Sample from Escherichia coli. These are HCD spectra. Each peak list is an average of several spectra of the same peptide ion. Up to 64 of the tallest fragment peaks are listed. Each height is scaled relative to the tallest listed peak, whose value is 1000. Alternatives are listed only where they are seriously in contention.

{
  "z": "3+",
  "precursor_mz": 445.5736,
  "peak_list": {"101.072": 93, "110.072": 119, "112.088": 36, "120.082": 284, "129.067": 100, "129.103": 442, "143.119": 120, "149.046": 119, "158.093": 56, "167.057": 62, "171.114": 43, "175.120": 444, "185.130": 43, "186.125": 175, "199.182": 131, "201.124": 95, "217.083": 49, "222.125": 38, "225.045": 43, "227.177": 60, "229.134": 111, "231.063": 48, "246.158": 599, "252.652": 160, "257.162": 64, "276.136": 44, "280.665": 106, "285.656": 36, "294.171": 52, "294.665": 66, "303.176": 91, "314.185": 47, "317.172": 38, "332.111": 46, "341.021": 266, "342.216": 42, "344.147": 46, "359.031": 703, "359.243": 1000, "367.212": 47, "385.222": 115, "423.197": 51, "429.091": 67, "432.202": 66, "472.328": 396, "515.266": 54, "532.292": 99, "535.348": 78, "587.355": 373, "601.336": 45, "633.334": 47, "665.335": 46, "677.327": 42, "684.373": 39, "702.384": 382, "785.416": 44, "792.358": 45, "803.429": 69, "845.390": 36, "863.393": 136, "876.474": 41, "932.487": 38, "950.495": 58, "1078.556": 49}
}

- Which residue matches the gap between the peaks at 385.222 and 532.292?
  The residue matching the gap of 147.070 is phenylalanine (F), residue mass 147.068.

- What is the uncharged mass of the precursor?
  The m/z less the proton mass (1.00728), all multiplied by 3, is 1333.699 Da.

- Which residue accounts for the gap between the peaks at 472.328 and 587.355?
  Gap 115.027: aspartate (D), residue mass 115.027.

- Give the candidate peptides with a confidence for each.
  AGKQFTDDLIAR
Certainty: almost certain

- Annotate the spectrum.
  101.072 a2, 112.088 Imm-R-NH3, 120.082 b3-H2O 2+, 129.067 b2, 158.093 y1-NH3, 175.120 y1, 185.130 int. IA, 186.125 int. GK, 199.182 int. LI-CO, 217.083 int. TD, 227.177 int. LI, 229.134 y2-NH3, 231.063 int. DD, 246.158 y2, 257.162 b3, 276.136 int. QF, 314.185 int. GKQ, 317.172 b6 2+, 332.111 int. TDD, 342.216 y3-NH3, 344.147 int. DDL, 359.243 y3, 367.212 b4-H2O, 385.222 b4, 423.197 b8-H2O 2+, 432.202 b8 2+, 472.328 y4, 515.266 b5-NH3, 532.292 b5, 587.355 y5, 633.334 b6, 684.373 y6-H2O, 702.384 y6, 785.416 y7-H2O, 803.429 y7, 845.390 b8-H2O, 863.393 b8, 932.487 y8-H2O, 950.495 y8, 1078.556 y9

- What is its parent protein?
  L-serine dehydratase 2 (sdaB, P30744), residues 25 to 36.

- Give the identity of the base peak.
  Ion y3 is the peak at m/z 359.243: the last 3 residues (IAR), charge 1+.

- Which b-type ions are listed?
  b2, b3, b4, b5, b6 and b8.

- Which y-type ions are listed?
  y1, y2, y3, y4, y5, y6, y7, y8 and y9.